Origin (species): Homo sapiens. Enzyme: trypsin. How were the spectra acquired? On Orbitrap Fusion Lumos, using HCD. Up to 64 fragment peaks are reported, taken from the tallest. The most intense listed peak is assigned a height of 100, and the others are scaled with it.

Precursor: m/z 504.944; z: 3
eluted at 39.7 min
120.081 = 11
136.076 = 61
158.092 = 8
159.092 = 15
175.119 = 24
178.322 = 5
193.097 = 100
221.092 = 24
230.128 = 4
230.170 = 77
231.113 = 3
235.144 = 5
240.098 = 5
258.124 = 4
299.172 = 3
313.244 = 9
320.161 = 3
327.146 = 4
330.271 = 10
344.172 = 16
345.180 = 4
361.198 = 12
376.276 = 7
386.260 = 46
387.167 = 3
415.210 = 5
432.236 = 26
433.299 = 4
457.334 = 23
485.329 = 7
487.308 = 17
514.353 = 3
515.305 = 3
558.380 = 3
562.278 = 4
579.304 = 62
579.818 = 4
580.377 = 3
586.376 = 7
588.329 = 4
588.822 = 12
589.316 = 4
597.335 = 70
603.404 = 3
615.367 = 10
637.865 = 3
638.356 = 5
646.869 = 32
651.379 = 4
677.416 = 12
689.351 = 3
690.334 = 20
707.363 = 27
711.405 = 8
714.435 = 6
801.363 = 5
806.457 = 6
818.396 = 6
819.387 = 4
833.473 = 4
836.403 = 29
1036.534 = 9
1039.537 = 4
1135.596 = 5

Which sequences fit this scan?
1. GYVK[TMT6plex]EQFAWR | 0.99

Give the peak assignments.
immonium F at 120.081, immonium Y at 136.076, y1-NH3 at 158.092, immonium W at 159.092, y1 at 175.119, a2 at 193.097, b2 at 221.092, int. AW-CO at 230.128, whole tag at 230.170, int. AW at 258.124, b3 at 320.161, y2-NH3 at 344.172, y2 at 361.198, y3-NH3 at 415.210, y3 at 432.236, int. VK[TMT6plex] at 457.334, int. K[TMT6plex]E at 487.308, y4-NH3 at 562.278, y4 at 579.304, int. VK[TMT6plex]E at 586.376, y7-H2O²⁺ at 588.329, y7-NH3²⁺ at 588.822, y7²⁺ at 597.335, int. K[TMT6plex]EQ at 615.367, y8-H2O²⁺ at 637.865, y8-NH3²⁺ at 638.356, y8²⁺ at 646.869, b4 at 677.416, y5-NH3 at 690.334, y5 at 707.363, int. VK[TMT6plex]EQ at 714.435, b5 at 806.457, y6-H2O at 818.396, y6 at 836.403, b8-NH3 at 1135.596

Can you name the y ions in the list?
y1, y2, y3, y4, y5, y6, y7 and y8.